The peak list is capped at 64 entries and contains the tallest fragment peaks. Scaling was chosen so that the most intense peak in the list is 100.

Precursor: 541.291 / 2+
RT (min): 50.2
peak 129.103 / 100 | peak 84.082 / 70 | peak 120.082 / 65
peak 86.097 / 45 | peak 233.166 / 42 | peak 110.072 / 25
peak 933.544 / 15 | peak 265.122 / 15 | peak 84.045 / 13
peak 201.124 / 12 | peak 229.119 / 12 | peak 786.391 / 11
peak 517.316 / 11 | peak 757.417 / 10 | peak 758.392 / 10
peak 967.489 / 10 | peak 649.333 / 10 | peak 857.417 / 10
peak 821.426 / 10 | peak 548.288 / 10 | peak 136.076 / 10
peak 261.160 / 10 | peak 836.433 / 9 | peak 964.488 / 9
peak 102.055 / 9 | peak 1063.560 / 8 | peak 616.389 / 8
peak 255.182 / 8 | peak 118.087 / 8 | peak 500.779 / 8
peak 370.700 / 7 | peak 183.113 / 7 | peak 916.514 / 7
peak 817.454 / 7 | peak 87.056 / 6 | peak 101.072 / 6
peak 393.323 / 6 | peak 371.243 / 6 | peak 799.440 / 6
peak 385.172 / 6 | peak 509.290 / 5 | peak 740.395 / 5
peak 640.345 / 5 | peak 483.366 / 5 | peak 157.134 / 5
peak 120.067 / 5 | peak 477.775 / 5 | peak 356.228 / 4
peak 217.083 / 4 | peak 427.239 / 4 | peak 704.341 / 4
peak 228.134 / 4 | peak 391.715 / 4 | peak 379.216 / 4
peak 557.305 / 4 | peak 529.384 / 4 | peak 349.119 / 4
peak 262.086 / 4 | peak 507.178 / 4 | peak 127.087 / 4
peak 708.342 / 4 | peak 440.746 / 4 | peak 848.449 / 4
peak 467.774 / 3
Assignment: FLKQVSNM(ox)V - almost certain, 99%
Theoretical neutral mass: 1080.5638 Da
Cleavages seen: 5 of 8
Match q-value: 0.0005
Source protein: DNA-dependent protein kinase catalytic subunit (PRKDC, P78527)
Species: Homo sapiens
Precursor neutral mass: 1080.567 Da
Stretches of unproven order: F1-L2, K3-Q4, S6-N7
Peak labels:
peak 129.103 / 100 "?" | peak 84.082 / 70 "Imm-K-NH3" | peak 120.082 / 65 "Imm-F"
peak 86.097 / 45 "Imm-L/I" | peak 233.166 / 42 "a2" | peak 110.072 / 25 "?"
peak 933.544 / 15 "?" | peak 265.122 / 15 "y2" | peak 84.045 / 13 "Imm-Q-NH3"
peak 201.124 / 12 "y2-CH4SO" | peak 229.119 / 12 "?" | peak 786.391 / 11 "?"
peak 517.316 / 11 "b4" | peak 757.417 / 10 "?" | peak 758.392 / 10 "?"
peak 967.489 / 10 "?" | peak 649.333 / 10 "?" | peak 857.417 / 10 "?"
peak 821.426 / 10 "y7" | peak 548.288 / 10 "?" | peak 136.076 / 10 "?"
peak 261.160 / 10 "b2" | peak 836.433 / 9 "?" | peak 964.488 / 9 "b8"
peak 102.055 / 9 "?" | peak 1063.560 / 8 "?" | peak 616.389 / 8 "b5"
peak 255.182 / 8 "?" | peak 118.087 / 8 "y1" | peak 500.779 / 8 "?"
peak 370.700 / 7 "?" | peak 183.113 / 7 "?" | peak 916.514 / 7 "?"
peak 817.454 / 7 "b7" | peak 87.056 / 6 "Imm-N" | peak 101.072 / 6 "Imm-Q"
peak 393.323 / 6 "?" | peak 371.243 / 6 "b3-H2O" | peak 799.440 / 6 "b7-H2O"
peak 385.172 / 6 "?" | peak 509.290 / 5 "prec-CH4SO++" | peak 740.395 / 5 "?"
peak 640.345 / 5 "?" | peak 483.366 / 5 "?" | peak 157.134 / 5 "?"
peak 120.067 / 5 "?" | peak 477.775 / 5 "?" | peak 356.228 / 4 "int(KQV)"
peak 217.083 / 4 "?" | peak 427.239 / 4 "?" | peak 704.341 / 4 "?"
peak 228.134 / 4 "?" | peak 391.715 / 4 "?" | peak 379.216 / 4 "?"
peak 557.305 / 4 "?" | peak 529.384 / 4 "?" | peak 349.119 / 4 "int(SNM(ox))"
peak 262.086 / 4 "?" | peak 507.178 / 4 "?" | peak 127.087 / 4 "?"
peak 708.342 / 4 "?" | peak 440.746 / 4 "?" | peak 848.449 / 4 "?"
peak 467.774 / 3 "?"

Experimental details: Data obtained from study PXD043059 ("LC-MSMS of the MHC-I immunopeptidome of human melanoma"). Sample species: Homo sapiens. Conditions of this sample: extract: MHC class I immunoprecipitated peptides. Digestion protocol: none (no protease). Acquisition was done on orbitrap.